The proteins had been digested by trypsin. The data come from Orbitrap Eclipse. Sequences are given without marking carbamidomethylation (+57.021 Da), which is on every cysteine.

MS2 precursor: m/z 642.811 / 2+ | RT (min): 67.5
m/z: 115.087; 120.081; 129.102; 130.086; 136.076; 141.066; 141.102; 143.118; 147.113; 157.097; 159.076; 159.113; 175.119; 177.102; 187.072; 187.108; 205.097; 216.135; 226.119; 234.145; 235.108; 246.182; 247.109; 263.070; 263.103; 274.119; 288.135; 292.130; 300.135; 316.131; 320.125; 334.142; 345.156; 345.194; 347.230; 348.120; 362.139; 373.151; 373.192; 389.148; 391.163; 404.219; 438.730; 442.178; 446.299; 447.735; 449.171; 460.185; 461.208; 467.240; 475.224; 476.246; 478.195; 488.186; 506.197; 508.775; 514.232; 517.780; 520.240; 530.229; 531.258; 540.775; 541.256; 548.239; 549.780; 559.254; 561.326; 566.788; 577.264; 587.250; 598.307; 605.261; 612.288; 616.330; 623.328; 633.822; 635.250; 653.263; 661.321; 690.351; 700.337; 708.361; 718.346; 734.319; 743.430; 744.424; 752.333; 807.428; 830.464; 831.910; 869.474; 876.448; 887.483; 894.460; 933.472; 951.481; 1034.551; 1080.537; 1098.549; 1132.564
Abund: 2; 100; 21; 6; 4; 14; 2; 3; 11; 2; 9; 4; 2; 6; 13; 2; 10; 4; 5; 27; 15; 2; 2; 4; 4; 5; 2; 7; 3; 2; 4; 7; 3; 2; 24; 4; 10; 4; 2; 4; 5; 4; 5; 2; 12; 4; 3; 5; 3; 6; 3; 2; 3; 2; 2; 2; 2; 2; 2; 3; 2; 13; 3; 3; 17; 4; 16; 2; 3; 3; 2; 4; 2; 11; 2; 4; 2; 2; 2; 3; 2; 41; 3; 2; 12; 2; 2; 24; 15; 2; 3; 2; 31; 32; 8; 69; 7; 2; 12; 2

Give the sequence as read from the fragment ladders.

The precursor has m/z 642.811 and charge 2+, which gives a neutral mass of 1283.607 Da.

Stepping through the y ions from the C-terminus, beginning from water plus a proton (19.018):
y1 147.113: +128.095 = K
y2 234.145: +87.032 = S
y3 347.230: +113.085 = L/I
y4 446.299: +99.069 = V
y5 561.326: +115.027 = D
y6 708.361: +147.035 = M(+15.99)
y7 807.428: +99.067 = V
y8 894.460: +87.032 = S
y9 951.481: +57.021 = G
y10 1098.549: +147.068 = F
Remaining mass between the last y ion and MH+: 186.07 = a gap, perhaps W, or A + D, or E + G

b ions read from the N-terminal end; the starting point is a proton (1.007):
b(n) 187.072: +186.065 = a gap, perhaps W, or A + D, or E + G
b(n) 334.142: +147.070 = F
b(n) 391.163: +57.021 = G
b(n) 478.195: +87.032 = S
b(n) 577.264: +99.069 = V

Together the steps give <gap 186.065>FGSVM[Oxidation]DVLSK, with each open stretch written as its mass. I and L are not distinguished.

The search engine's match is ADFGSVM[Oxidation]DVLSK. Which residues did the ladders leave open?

Gap 186.065 -> AD (186.064)
Calculated mass 1283.607 Da; observed 1283.607 Da.

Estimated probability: 0.99
Peak assignments: imm(F) (120.081), y9 (951.481), y6 (708.361), y8 (894.460), y9-CH4SO (887.483), y2 (234.145), y7 (807.428), y3 (347.230), y1-H2O (129.102), y10++ (549.780), y5 (561.326), int(DF-CO) (235.108), y8-CH4SO (830.464), y10-H2O++ (540.775), b2 (187.072), y7-CH4SO (743.430), y10 (1098.549), y4 (446.299), y1 (147.113), int(VM[Oxidation]D) (362.139), int(FG) (205.097), a2 (159.076), y9-H2O (933.472), int(FGS) (292.130), y10-CH4SO (1034.551), b3 (334.142), y9-H2O++ (467.240), y1-NH3 (130.086), int(FG-CO) (177.102), int(FGS-H2O) (274.119), b5-H2O (460.185), y8-H2O++ (438.730), b4 (391.163), int(SV-CO) (159.113), int(DFG) (320.125), y2-H2O (216.135), y7++ (404.219), int(M[Oxidation]D) (263.070), y8++ (447.735), b4-H2O (373.151), int(DF) (263.103), b6-H2O (559.254), b5 (478.195), b6 (577.264), int(M[Oxidation]DVL) (475.224), int(SVM[Oxidation]D) (449.171), int(VM[Oxidation]DV) (461.208), y6-H2O (690.351), y8-H2O (876.448), int(SV) (187.108), int(VM[Oxidation]) (247.109), b3-H2O (316.131), y9++ (476.246), y10-H2O (1080.537), y10-CH4SO++ (517.780)